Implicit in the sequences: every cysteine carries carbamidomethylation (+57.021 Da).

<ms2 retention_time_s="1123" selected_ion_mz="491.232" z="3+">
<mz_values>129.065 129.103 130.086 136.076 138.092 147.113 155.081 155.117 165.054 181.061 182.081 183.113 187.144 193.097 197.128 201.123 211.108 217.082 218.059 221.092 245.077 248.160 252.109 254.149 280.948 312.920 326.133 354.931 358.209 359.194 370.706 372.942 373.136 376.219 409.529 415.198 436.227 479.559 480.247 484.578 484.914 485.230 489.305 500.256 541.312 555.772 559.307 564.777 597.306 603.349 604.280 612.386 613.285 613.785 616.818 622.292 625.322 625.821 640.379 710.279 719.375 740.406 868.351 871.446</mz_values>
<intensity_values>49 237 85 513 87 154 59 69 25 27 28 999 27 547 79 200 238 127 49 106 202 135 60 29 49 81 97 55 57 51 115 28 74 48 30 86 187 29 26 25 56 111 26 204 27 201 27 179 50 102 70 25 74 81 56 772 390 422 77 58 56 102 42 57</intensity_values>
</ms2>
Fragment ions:
y1-H2O 129.103
y1-NH3 130.086
y1 147.113
a2 201.123
b2-H2O 211.108
y2 248.160
b3-H2O 326.133
y3-H2O 358.209
y3-NH3 359.194
y6^2 370.706
DEQ internal 373.136
y3 376.219
y10^3 415.198
y7^2 436.227
precursor-H2O^3 485.230
y4 489.305
y8^2 500.256
y9-H2O^2 555.772
y9^2 564.777
y5 603.349
y10-H2O^2 613.285
y10-H2O^2 iso1 613.785
y10^2 622.292
y6 740.406
y7 871.446
Peptide matches:
* EVDEQMHNIQTK - 99%
Modified residues: none | Formula: C60H98N18O23S | Calculated mass: 1470.6773 Da | Explained intensity: 44% | Bond coverage: 10 of 11 | Organism: Dictyostelium discoideum | Residues the ladder does not order: E1-V2

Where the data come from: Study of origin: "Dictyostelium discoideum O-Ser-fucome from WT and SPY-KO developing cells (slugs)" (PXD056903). The material is from Dictyostelium discoideum. Recorded for this sample: strain: AX3; genotype: wild type; treatment: immunoprecipitation with anti-O-Ser-fucose antibody; extract: anti-FOS immunoprecipitate. The proteins were cleaved with trypsin. Setup: Q Exactive Plus, HCD.